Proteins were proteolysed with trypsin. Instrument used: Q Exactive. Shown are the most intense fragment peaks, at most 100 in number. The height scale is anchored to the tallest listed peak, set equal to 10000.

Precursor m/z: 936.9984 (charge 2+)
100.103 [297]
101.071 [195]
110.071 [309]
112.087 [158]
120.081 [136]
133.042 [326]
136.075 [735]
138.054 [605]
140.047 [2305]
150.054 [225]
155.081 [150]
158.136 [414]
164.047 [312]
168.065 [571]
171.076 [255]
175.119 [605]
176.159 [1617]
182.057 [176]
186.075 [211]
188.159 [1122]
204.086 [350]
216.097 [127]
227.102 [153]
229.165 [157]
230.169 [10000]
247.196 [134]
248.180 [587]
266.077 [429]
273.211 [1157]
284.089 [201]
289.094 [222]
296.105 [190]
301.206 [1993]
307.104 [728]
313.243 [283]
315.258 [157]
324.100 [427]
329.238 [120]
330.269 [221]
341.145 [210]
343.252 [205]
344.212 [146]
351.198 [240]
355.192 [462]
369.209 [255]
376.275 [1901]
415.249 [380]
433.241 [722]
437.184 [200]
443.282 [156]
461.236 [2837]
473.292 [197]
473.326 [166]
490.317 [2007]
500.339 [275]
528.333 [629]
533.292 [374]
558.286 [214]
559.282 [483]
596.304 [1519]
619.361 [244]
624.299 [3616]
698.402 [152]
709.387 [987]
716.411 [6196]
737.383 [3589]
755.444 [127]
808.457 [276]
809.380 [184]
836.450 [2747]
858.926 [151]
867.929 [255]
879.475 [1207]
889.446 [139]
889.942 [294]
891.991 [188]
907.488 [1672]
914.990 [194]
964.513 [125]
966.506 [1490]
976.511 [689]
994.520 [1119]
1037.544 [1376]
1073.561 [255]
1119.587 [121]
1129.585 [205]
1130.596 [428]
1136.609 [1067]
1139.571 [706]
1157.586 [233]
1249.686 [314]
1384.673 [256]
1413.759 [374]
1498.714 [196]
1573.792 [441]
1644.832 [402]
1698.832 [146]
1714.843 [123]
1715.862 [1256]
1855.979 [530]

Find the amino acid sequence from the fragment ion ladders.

Precursor m/z 936.9984, charge 2+, neutral mass 1871.982 Da.

With water plus a proton (19.018) as the starting point, the y ladder from the C-terminus reads:
y1 376.275: +357.257 = K(+229.16)
y2 490.317: +114.042 = N
y3 619.361: +129.044 = E
y4 716.411: +97.050 = P
y5 879.475: +163.064 = Y
y6 966.506: +87.031 = S
y7 1037.544: +71.038 = A
y8 1136.609: +99.065 = V
y9 1249.686: +113.077 = L/I
From the last y ion to the intact peptide (MH+): 623.30 = unidentified residues

b fragments, read from the N-terminus, starting with one proton (1.007):
b1 301.206: +300.199 = A with the terminal +229.16
b2 461.236: +160.030 = C(+57.02)
b3 624.299: +163.063 = Y
b4 737.383: +113.084 = L/I
b5 836.450: +99.067 = V
b6 907.488: +71.038 = A
b7 994.520: +87.032 = S
b8 1157.586: +163.066 = Y

Matched to (tmt)-AC(cam)YIVASYPENK(tmt), 1871.986 Da calc. The mass differences alone cannot distinguish L from I.

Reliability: confident
Peak annotations:
133.042: C(cam) immonium
136.075: Y immonium
227.102: PE internal
230.169: tag ion
273.211: a1
296.105: C(cam)Y-CO internal
301.206: b1
324.100: C(cam)Y internal
341.145: PEN internal
376.275: y1
433.241: a2
437.184: C(cam)YI internal
461.236: b2
473.292: y2-NH3
490.317: y2
596.304: a3
619.361: y3
624.299: b3
698.402: y4-H2O
709.387: a4
716.411: y4
737.383: b4
808.457: a5
836.450: b5
879.475: y5
907.488: b6
966.506: y6
976.511: b7-H2O
994.520: b7
1037.544: y7
1119.587: y8-NH3
1129.585: a8
1136.609: y8
1139.571: b8-H2O
1157.586: b8
1249.686: y9